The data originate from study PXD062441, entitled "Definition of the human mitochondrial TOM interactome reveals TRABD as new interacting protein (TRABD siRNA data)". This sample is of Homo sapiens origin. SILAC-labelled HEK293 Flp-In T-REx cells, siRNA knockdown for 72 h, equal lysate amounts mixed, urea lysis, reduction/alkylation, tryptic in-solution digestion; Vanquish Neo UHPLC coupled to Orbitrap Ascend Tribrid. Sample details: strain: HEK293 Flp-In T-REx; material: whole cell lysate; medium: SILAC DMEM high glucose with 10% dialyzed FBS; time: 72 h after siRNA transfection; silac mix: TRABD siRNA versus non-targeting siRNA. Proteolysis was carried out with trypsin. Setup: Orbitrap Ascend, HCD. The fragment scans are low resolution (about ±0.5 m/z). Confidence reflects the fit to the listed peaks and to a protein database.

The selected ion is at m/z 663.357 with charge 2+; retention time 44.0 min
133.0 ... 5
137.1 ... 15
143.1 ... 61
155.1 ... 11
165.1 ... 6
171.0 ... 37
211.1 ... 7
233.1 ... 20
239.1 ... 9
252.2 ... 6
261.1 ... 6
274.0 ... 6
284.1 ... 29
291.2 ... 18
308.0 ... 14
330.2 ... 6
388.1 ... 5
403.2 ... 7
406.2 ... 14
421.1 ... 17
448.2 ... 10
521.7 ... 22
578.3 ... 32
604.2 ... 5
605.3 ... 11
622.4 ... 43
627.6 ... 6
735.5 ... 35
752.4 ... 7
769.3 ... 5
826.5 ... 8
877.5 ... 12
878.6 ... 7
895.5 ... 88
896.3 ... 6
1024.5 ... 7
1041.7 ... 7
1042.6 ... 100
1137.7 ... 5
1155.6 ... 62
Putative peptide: AVLFC[Carbamidomethyl]LSEDK[Label:13C(6)15N(2)]K[Label:13C(6)15N(2)]
Confidence in the match: 99%
PTMs: carbamidomethylation on C5, a heavy SILAC label on K10 and a heavy SILAC label on K11 | Backbone bonds with an ion: 8 of 10 | Protein: Cofilin-1 (CFL1, P23528) | Species: Homo sapiens | Measured neutral mass: 1324.699 Da | Residues the ladder does not order: A1-V2, S7-E8
Ions assigned: 155.1 y1; 291.2 y2; 406.2 y3; 622.4 y5; 735.5 y6; 895.5 y7; 448.2 y7^2; 1042.6 y8; 521.7 y8^2; 1155.6 y9; 578.3 y9^2; 171.0 b2; 284.1 b3; 137.1 y1-18; 604.2 y5-18; 605.3 y5-17; 877.5 y7-18; 1024.5 y8-18; 1137.7 y9-18; 143.1 a2; 403.2 a4; 878.6 y7-18+i; 896.3 y7+i